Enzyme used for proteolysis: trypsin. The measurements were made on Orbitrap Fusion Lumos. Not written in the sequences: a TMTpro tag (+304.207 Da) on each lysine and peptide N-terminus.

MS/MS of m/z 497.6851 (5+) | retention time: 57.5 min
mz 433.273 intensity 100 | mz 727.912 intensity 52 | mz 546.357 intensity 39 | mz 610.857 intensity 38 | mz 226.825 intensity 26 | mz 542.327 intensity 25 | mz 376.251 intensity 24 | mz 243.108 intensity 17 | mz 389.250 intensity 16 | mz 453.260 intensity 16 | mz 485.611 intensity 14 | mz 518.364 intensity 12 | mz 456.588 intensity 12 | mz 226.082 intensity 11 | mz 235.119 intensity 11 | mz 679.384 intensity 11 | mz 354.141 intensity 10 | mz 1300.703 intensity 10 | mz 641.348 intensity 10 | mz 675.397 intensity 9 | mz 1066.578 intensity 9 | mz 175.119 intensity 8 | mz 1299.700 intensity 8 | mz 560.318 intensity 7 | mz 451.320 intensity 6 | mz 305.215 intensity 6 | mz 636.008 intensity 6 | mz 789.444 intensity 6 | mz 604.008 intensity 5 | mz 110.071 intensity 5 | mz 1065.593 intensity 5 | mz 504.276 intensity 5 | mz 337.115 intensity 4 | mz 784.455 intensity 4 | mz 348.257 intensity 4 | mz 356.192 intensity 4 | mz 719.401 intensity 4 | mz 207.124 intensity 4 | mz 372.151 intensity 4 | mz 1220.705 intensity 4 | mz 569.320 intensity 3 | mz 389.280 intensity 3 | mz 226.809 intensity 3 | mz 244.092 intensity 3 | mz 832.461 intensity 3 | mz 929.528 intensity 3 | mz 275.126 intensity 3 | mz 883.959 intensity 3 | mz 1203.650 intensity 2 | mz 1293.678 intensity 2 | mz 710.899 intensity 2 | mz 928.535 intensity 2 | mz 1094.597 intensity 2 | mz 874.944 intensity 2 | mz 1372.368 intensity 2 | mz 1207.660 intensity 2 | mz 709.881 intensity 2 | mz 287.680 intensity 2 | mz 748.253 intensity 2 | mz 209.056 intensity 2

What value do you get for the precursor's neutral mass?
Subtract 1.00728 from the m/z and multiply the result by 5: 2483.389 Da.

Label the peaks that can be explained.
175.119 -> y1 +R, 389.250 -> y3 +TL, 504.276 -> y4 +D, 542.327 -> y6^2+ +FK, 1220.705 -> y7 +H, 610.857 -> y7^2+, 679.384 -> y8^2+ +H, 453.260 -> y8^3+, 727.912 -> y9^2+ +P, 485.611 -> y9^3+, 784.455 -> y10^2+ +L, 604.008 -> y12^3+ +NQ, 376.251 -> b1 +A, 433.273 -> b2 +G, 546.357 -> b3 +L, 675.397 -> b4 +E, 789.444 -> b5 +N, 719.401 -> y9-17^2+, 348.257 -> a1, 518.364 -> a3, 207.124 -> int. PH-28, 226.082 -> int. EN-18, 235.119 -> int. PH, 243.108 -> int. NQ, 244.092 -> int. EN, 275.126 -> int. HH, 354.141 -> int. ENQ-18, 356.192 -> int. NQL, 372.151 -> int. ENQ, 832.461 -> int. HFKD, 1066.578 -> int. PHHFKD, 110.071 -> immonium H, 305.215 -> whole tag

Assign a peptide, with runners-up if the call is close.
AGLENQLPHHFKDTLR (confident)